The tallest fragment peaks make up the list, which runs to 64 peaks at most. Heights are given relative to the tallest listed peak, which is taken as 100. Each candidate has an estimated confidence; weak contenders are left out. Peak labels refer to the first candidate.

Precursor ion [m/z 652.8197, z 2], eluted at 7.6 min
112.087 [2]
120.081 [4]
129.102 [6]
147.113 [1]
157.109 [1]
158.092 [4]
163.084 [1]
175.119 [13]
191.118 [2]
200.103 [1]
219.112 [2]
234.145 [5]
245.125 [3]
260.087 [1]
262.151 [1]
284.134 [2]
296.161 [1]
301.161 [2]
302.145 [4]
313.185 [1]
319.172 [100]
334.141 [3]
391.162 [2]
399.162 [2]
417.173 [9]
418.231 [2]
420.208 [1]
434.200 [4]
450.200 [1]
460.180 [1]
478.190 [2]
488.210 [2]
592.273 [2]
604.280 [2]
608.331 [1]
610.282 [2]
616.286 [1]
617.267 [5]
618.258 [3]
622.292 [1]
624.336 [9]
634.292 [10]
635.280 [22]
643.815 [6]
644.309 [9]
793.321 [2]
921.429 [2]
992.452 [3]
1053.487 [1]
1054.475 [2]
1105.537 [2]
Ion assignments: y1-H2O = 129.102, y1 = 147.113, b2 = 200.103, y2 = 234.145, b3-NH3 = 296.161, b3 = 313.185, y4 = 420.208, b6-NH3 = 624.336, prec-H2O(2+) = 643.815, prec-NH3(2+) = 644.309, y7 = 793.321, y9 = 992.452, b10-H2O = 1053.487, b10-NH3 = 1054.475, y10 = 1105.537
Candidate sequences: {"QALAKEEDADSK": 0.99}
PTMs: none | Molecular formula: C53H89N15O23 | Calculated mass: 1303.6256 Da | Bond coverage: 6 of 11 | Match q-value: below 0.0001 | Protein: Chaperone protein ClpB (clpB, B2UQD4) | Protein positions: 426-437 | Species: Akkermansia muciniphila | Stretches of unproven order: Q1-A2, A4-K5, E6-D8, A9-D10

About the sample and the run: Sample organism: Akkermansia muciniphila ATCC BAA-835. Sample details: strain: MucT (ATCC BAA-835); material: cells; medium: basal medium; treatment: vehicle control; time: 12 h. The enzyme used for digestion was trypsin. Data were collected with HCD fragmentation on Orbitrap Exploris 480.